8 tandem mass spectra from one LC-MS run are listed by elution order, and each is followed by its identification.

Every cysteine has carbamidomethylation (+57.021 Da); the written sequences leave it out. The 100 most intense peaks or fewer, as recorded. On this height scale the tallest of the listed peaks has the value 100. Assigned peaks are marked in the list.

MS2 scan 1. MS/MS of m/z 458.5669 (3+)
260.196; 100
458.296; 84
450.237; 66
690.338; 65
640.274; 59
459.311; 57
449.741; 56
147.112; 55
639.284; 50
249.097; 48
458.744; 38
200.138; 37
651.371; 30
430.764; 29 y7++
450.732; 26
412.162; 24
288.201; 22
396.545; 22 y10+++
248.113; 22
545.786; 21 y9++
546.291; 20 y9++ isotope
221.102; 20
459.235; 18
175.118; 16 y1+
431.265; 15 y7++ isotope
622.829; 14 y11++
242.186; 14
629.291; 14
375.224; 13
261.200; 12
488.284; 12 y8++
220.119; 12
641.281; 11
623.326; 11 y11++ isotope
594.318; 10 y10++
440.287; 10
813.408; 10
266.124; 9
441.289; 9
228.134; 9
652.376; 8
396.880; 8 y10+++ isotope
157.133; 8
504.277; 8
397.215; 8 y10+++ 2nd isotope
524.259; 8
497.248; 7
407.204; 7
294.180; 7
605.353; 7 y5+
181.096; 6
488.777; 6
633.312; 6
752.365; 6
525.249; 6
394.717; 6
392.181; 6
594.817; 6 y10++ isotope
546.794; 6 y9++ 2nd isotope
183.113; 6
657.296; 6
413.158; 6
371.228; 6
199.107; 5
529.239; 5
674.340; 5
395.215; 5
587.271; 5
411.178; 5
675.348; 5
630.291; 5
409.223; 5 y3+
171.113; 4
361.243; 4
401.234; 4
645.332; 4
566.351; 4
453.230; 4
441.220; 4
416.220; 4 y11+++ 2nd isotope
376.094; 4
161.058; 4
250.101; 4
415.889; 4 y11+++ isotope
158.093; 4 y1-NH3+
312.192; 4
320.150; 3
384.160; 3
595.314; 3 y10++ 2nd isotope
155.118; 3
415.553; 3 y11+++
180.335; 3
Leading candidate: [Acetyl]-SGPDDVRPVPHR
Chance of being right: 90%

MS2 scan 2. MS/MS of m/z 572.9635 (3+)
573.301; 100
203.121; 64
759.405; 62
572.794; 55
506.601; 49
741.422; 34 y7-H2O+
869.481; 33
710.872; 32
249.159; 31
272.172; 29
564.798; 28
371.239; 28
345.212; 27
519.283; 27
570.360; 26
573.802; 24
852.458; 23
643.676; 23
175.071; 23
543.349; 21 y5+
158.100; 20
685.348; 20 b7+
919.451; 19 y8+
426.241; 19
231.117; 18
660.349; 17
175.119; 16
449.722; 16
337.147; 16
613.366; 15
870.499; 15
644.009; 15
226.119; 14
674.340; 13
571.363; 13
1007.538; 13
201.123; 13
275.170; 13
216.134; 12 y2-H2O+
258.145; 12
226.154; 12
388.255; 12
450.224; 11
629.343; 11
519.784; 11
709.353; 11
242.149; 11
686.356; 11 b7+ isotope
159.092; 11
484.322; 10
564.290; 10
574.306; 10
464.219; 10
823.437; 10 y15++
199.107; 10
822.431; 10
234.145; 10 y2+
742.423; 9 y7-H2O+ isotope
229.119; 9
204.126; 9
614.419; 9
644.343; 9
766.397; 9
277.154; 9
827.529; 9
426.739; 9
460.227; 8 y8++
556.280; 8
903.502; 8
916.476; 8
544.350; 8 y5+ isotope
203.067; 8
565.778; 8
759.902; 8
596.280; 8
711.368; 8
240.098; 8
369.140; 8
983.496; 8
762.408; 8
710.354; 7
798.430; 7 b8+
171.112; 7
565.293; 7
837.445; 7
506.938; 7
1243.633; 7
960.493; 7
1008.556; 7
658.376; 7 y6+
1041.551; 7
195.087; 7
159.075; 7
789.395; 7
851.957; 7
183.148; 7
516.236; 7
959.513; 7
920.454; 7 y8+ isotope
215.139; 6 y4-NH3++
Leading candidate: AKEVGEALCTDPLVSK
Chance of being right: 90%

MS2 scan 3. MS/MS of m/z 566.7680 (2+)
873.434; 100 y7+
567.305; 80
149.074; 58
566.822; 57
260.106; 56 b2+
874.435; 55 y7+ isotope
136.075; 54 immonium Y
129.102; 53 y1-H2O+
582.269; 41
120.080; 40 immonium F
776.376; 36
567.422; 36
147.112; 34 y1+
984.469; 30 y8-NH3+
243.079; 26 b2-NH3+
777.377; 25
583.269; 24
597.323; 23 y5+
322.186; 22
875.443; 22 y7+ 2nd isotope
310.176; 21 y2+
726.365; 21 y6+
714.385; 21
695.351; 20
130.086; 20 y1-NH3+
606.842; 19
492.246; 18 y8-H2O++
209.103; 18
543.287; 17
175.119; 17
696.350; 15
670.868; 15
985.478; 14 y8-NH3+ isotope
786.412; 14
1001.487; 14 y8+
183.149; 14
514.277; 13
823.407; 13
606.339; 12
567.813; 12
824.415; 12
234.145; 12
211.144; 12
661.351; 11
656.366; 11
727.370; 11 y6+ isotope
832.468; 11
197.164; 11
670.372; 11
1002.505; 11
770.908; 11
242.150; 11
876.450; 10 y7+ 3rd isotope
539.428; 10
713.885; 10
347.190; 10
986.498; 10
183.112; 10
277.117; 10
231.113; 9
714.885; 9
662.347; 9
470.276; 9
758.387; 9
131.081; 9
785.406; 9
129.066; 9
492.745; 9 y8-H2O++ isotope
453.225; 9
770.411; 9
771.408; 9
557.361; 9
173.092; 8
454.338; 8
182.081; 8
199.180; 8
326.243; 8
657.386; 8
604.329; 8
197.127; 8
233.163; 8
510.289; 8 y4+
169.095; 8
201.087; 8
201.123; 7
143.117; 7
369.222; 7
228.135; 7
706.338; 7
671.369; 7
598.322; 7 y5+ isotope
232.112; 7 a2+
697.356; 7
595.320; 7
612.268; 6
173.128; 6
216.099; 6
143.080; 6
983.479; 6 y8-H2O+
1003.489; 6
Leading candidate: MQFESSLYK
Chance of being right: 99%

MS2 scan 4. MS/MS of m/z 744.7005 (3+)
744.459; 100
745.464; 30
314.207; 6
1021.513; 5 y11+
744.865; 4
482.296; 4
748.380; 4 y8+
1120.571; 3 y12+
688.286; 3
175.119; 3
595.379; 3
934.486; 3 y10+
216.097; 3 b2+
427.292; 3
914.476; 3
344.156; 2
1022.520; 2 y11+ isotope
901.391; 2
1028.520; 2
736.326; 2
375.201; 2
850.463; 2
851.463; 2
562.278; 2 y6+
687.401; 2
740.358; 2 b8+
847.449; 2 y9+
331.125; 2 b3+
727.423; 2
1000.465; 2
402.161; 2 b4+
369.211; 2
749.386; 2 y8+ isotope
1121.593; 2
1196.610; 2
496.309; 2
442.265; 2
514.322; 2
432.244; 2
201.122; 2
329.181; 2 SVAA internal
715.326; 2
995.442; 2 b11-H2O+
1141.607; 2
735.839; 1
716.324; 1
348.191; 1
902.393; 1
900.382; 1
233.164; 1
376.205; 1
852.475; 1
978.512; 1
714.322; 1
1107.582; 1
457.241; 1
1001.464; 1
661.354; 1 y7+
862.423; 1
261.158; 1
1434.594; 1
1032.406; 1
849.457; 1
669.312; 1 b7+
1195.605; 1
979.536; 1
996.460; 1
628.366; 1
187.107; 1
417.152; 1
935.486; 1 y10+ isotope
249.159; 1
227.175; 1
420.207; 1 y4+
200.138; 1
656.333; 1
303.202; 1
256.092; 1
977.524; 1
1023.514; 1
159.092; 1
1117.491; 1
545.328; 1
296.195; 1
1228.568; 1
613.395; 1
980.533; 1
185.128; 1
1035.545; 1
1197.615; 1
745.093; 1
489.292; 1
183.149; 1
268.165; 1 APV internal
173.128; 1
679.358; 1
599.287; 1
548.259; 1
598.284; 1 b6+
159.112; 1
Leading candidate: SQDAPVAAGESVVSSVSVAAASDK
Chance of being right: 99%

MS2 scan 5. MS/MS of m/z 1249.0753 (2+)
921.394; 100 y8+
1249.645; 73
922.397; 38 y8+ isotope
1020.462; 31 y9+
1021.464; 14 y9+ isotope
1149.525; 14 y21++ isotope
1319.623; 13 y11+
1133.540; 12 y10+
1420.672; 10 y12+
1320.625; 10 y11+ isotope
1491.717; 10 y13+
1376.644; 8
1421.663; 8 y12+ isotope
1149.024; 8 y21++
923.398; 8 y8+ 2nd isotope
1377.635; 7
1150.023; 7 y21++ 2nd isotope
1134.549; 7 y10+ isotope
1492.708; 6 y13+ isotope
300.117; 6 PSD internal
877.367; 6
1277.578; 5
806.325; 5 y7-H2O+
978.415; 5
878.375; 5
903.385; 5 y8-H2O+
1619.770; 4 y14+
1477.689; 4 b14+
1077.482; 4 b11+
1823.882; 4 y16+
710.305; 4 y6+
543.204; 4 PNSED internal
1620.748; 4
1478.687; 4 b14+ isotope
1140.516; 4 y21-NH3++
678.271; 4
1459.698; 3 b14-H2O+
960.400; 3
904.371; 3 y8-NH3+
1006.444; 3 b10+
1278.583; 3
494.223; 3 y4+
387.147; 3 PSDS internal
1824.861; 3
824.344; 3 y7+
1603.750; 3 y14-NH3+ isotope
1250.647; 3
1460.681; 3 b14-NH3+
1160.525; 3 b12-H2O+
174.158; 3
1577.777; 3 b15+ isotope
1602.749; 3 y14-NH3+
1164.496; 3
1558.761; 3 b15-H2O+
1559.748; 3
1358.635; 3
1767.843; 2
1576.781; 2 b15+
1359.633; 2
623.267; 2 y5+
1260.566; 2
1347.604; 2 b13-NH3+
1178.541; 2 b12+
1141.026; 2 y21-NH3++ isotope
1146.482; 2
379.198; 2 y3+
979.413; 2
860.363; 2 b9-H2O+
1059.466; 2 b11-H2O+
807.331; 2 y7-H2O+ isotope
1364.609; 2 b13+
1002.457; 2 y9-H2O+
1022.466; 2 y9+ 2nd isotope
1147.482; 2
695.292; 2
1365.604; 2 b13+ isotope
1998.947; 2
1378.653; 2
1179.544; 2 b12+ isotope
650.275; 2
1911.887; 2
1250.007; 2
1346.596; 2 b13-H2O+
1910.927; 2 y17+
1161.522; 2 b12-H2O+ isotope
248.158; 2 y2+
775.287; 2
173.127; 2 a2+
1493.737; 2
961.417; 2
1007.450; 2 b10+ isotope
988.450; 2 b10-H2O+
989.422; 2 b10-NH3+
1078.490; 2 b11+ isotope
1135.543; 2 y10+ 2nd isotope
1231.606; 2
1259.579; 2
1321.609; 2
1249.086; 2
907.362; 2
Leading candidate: VTPSDSSGFQATWIVPNSEDMTK
Chance of being right: 99%

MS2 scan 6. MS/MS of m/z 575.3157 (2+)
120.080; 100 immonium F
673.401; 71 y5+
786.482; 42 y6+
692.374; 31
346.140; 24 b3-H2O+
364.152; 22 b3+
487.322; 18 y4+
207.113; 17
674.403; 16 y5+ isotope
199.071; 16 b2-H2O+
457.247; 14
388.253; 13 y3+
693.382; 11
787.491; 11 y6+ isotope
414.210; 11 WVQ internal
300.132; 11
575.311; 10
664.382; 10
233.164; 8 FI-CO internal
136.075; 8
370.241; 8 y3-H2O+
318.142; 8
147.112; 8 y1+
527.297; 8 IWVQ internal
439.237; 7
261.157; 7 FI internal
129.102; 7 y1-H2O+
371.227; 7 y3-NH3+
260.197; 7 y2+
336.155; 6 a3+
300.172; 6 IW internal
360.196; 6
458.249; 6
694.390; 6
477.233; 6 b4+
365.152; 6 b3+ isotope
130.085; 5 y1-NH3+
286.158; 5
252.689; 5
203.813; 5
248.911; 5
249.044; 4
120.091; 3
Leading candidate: [Acetyl]-SSFIWVQLK
Chance of being right: 99%

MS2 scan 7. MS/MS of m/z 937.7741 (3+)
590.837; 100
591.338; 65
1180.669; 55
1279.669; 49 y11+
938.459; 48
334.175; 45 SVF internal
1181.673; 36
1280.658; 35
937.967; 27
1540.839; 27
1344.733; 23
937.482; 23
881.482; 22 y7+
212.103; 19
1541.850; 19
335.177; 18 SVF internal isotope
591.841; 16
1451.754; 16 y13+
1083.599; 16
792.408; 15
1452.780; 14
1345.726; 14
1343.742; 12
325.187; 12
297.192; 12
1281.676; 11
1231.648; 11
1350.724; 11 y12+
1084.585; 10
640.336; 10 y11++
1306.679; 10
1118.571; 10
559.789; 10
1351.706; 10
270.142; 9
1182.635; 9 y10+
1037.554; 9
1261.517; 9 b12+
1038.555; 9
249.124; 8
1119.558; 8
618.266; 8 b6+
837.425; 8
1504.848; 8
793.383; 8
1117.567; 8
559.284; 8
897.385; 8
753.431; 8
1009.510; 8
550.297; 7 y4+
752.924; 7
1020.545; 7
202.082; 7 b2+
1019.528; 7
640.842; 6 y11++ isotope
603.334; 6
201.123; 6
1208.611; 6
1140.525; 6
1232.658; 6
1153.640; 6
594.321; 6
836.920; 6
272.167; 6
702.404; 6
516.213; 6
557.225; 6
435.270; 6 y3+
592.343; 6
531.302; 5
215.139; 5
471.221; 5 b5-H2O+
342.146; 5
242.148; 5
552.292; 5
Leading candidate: NSSSLESPEDSQVTAPDSVFALDFLR
Chance of being right: 90%

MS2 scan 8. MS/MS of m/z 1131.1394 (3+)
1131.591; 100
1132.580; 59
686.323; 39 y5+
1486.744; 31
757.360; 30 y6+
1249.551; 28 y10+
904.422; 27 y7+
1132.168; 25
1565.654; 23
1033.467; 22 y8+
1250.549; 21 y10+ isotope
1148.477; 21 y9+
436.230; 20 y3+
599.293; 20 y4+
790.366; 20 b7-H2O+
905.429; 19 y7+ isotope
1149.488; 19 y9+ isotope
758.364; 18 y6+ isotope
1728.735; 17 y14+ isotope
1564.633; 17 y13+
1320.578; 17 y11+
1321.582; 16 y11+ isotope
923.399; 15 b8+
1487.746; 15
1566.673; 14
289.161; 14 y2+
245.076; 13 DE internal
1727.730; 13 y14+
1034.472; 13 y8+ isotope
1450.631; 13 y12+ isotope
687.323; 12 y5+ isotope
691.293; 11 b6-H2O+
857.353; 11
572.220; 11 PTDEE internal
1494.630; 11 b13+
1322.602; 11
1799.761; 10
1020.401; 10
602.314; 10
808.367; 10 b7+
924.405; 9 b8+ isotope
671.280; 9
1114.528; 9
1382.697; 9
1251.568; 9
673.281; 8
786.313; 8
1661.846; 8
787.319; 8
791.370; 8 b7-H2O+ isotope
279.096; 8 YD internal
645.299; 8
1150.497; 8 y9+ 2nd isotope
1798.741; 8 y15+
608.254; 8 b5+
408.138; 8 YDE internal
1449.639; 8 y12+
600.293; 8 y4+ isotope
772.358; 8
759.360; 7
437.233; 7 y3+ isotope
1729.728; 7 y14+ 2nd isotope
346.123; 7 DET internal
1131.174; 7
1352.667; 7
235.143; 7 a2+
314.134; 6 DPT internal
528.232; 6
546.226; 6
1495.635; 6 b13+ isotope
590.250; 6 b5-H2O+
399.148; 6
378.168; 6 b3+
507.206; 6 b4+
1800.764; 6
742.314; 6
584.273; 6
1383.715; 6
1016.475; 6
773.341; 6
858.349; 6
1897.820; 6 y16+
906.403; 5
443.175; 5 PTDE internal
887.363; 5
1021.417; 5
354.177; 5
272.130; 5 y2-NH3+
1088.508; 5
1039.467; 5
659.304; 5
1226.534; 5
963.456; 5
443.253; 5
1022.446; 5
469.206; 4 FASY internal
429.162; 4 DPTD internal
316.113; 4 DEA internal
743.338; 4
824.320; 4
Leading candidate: VYDETTVDPTDEEVAYDEATDEFASYFNR
Chance of being right: 99%

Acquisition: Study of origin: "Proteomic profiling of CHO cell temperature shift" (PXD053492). Organism(s): Cricetulus griseus. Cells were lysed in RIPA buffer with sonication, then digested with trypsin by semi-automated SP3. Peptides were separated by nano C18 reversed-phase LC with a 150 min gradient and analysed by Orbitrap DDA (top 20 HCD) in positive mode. Conditions of this sample: strain: CHO-K1 (monoclonal antibody producing); material: cells; medium: SFM-II; treatment: temperature shift to 31 °C. Proteolysis was carried out with trypsin. MS instrument: Orbitrap Eclipse | fragmentation: HCD.